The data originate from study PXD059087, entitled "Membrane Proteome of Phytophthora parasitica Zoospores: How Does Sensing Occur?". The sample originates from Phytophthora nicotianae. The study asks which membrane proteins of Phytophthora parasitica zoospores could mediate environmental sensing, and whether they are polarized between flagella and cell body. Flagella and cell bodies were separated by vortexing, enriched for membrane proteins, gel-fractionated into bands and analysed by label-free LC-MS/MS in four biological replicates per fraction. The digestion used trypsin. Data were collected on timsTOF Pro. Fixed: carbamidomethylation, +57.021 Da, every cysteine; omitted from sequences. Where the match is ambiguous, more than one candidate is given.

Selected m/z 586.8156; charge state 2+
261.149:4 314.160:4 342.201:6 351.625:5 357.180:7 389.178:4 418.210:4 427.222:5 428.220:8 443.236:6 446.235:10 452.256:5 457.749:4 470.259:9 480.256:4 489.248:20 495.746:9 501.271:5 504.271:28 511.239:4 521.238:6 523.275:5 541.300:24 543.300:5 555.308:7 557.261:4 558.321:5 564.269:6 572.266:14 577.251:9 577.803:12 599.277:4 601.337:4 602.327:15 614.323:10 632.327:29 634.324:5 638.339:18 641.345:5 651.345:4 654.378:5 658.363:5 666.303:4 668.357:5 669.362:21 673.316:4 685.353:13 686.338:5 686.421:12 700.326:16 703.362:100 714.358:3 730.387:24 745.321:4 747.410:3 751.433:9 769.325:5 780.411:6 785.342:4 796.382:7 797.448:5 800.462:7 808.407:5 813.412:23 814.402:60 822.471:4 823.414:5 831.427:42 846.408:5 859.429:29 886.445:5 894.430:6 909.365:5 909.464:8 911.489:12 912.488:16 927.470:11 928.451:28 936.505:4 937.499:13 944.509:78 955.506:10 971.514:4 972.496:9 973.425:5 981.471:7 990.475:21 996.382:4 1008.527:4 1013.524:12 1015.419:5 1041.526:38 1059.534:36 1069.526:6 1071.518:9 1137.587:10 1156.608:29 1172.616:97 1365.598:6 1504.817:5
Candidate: LDLQAQKDEL (prob. 0.99)
PTMs: none; Molecular formula: C50H85N13O19; Theoretical neutral mass: 1171.6085 Da; Error: +7.0 ppm; Matched intensity: 55%; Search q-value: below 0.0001; Observed mass: 1171.617 Da
Labelled peaks: y6 (703.36) | parent (1172.62) | y8 (944.51) | y7-NH3 (814.40) | y7 (831.43) | b9 (1041.53) | y9 (1059.53) | y5 (632.33) | y4 (504.27) | b5 (541.30) | y7-H2O (813.41) | b6 (669.36) | b8 (912.49) | y6-H2O (685.35) | a9 (1013.52) | parent-H2O(2+) (577.80) | y8-NH3 (927.47) | y5-H2O (614.32) | b4 (470.26) | int. DLQ (357.18) | b7-NH3 (780.41) | b3 (342.20) | b7 (797.45) | y6-NH3 (686.34) | b4-H2O (452.26) | b6-H2O (651.35) | y2 (261.15)